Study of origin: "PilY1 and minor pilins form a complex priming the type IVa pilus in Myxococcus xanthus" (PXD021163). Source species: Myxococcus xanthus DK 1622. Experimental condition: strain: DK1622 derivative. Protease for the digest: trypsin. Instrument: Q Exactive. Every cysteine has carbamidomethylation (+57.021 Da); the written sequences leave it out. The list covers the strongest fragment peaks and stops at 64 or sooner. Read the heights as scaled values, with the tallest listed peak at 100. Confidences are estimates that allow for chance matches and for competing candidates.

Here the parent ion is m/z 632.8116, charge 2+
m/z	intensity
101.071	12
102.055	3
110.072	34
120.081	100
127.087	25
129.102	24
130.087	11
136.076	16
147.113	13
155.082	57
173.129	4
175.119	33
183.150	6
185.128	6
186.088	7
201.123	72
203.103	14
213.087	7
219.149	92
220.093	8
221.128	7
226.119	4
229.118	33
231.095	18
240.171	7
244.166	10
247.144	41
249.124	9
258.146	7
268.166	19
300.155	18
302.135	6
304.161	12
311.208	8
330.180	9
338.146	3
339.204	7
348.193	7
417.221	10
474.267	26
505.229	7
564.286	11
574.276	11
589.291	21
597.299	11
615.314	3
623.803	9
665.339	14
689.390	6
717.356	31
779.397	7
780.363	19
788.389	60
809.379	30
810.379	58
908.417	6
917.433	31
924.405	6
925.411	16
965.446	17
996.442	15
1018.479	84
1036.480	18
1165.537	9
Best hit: VFTEAQDAVER
Conf.: 99%
Mods: none
Calculated mass: 1263.6095 Da
Precursor error: -0.7 ppm
Explained intensity: 56%
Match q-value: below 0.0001
Taxon: Myxococcus xanthus
Measured neutral mass: 1263.609 Da
Peak assignments:
- 101.071: immonium Q
- 102.055: immonium E
- 120.081: immonium F
- 175.119: y1
- 201.123: int(VE-CO)
- 219.149: a2
- 221.128: int(FT-CO)
- 229.118: int(VE)
- 247.144: b2
- 249.124: int(FT)
- 300.155: int(AVE)
- 302.135: int(TEA)
- 304.161: y2
- 330.180: b3-H2O
- 348.193: b3
- 474.267: y4
- 574.276: y10-H2O(2+)
- 589.291: y5
- 623.803: prec-H2O(2+)
- 717.356: y6
- 788.389: y7
- 917.433: y8
- 1018.479: y9